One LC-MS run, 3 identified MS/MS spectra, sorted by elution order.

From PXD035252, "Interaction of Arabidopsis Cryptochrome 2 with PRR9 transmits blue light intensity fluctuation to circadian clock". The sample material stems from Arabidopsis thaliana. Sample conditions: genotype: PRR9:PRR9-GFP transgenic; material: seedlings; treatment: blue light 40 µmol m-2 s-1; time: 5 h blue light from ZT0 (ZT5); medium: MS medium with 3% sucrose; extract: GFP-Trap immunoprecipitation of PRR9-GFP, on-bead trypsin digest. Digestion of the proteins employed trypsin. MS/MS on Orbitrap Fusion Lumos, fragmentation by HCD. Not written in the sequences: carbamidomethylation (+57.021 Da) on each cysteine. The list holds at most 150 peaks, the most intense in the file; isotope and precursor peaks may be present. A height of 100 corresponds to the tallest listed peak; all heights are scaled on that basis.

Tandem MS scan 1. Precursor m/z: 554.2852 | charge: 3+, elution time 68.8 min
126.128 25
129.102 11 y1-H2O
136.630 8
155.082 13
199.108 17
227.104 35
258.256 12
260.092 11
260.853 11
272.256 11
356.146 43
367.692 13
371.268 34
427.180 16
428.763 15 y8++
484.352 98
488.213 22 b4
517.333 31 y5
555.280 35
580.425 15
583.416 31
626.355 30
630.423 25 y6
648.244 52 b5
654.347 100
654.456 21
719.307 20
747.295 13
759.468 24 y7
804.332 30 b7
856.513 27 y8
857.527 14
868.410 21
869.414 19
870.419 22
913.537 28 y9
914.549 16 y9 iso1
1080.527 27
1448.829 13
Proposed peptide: SRDECVGPELGLSLK isolated at M+1
P(correct): 99%
Modifications: only the fixed ones; Chemical formula: C69H118N20O25S; Backbone bonds with an ion: 7 of 14; Residues whose order the peaks leave open: S1-E4, G11-K15

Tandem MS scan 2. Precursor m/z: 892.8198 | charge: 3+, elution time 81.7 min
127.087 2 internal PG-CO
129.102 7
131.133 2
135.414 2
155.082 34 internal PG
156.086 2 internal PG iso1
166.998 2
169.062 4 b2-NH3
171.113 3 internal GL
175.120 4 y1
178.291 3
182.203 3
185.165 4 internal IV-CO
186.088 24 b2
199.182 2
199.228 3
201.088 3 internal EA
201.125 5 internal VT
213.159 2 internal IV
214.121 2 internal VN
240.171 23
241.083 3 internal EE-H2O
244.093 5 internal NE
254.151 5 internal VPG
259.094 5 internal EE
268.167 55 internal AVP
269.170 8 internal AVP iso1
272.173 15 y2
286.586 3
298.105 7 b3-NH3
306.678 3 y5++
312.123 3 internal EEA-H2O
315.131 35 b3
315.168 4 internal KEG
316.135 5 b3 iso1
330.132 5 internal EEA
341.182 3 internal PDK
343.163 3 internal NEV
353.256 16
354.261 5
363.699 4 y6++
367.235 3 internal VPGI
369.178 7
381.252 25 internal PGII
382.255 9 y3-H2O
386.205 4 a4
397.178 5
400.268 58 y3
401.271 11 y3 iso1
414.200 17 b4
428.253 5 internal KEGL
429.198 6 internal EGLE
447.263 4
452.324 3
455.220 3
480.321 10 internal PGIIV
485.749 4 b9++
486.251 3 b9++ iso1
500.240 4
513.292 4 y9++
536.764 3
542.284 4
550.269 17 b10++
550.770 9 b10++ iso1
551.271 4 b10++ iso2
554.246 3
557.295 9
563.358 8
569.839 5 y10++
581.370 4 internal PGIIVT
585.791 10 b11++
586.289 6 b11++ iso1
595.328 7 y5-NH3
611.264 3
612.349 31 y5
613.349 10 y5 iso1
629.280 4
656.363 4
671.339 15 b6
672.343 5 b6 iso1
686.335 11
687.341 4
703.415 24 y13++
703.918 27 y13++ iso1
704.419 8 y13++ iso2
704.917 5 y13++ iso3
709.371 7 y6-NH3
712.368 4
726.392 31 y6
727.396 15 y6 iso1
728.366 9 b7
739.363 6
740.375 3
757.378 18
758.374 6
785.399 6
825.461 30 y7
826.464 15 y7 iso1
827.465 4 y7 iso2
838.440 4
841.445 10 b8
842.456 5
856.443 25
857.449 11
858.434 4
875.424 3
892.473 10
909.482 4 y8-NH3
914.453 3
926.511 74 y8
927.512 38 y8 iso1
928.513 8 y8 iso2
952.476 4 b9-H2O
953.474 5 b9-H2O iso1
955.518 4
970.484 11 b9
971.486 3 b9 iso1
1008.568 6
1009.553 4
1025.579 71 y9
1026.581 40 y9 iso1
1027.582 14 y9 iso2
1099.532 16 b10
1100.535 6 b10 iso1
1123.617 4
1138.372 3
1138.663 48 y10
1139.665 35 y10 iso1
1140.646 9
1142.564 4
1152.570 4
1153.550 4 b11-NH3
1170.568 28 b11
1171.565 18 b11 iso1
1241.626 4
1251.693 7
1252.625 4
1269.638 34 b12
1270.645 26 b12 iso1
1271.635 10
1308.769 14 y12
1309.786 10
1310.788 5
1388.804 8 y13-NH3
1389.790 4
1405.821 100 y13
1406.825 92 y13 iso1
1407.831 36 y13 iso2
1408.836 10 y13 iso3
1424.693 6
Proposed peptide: ANEVKEGLEEAVPGIIVTVNPDKPR isolated at M+2
P(correct): 99%
Modifications: none; Chemical formula: C117H196N32O39; Backbone bonds with an ion: 20 of 24; Residues whose order the peaks leave open: A1-N2, K5-E6, G14-I15, P21-D22

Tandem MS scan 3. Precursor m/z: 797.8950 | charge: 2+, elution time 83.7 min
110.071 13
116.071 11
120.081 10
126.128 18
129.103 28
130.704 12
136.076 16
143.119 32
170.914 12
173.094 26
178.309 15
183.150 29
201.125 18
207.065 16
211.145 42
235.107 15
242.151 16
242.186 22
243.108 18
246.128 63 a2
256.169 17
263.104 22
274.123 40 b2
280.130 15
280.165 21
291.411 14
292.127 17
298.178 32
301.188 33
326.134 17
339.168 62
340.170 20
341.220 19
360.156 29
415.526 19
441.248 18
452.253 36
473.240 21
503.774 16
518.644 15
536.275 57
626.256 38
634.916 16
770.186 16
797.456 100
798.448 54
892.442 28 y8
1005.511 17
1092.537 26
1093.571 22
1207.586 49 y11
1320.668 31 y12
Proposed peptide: CLLDSLSTEESALR isolated at M+1
P(correct): 90%
Modifications: only the fixed ones; Chemical formula: C65H112N18O26S; Backbone bonds with an ion: 3 of 13; Residues whose order the peaks leave open: C1-L2, D4-L6, S7-R14